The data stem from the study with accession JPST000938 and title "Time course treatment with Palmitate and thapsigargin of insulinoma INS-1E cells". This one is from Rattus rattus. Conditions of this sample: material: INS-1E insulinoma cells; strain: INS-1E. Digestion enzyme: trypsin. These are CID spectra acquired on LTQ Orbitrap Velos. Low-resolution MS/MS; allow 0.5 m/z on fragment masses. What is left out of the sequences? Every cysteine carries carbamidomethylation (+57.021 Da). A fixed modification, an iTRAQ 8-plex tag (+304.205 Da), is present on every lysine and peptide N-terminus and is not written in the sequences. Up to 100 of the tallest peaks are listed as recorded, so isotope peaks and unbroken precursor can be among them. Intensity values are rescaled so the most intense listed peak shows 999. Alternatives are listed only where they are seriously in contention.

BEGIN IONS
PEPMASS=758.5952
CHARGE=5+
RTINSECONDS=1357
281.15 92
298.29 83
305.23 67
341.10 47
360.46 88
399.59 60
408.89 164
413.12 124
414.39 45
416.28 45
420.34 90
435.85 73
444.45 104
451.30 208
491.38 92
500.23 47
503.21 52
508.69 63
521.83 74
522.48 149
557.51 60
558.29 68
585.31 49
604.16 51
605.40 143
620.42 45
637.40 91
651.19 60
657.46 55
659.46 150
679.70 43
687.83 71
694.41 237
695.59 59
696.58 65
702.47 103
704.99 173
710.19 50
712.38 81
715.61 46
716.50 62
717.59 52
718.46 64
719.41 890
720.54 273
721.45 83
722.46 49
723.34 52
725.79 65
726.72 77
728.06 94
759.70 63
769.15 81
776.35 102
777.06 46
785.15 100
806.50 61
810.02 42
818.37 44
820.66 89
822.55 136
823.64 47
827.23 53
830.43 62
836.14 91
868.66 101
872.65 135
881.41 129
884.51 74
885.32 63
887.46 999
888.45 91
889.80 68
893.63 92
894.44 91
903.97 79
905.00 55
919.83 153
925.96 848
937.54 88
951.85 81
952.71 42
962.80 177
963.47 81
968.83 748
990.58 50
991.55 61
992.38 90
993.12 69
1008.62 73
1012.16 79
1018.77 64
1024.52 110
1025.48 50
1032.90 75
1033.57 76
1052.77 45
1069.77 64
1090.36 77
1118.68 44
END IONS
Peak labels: 451.30 y1 | 522.48 y2 | 637.40 y3 | 694.41 y4 | 822.55 y6 | 937.54 y7 | 1008.62 y8 | 785.15 y10^2 | 820.66 y11^2 | 1024.52 y22^3 | 420.34 b1 | 491.38 b2 | 605.40 b3 | 719.41 b4 | 887.46 b6 | 951.85 b19^3 | 620.42 y3-NH3 | 990.58 y8-H2O | 991.55 y8-NH3 | 695.59 y4+i | 720.54 b4+i | 823.64 y6+i | 888.45 b6+i
Peptide candidates:
  DANNPAENGDAKTDQAQKADGAGDAK (90%)
Chemical formula: C129[13C]28H258N46[15N]4O57; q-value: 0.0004; Order taken from the database: P5-A6, E7-Q15, Q17-K18, G21-A22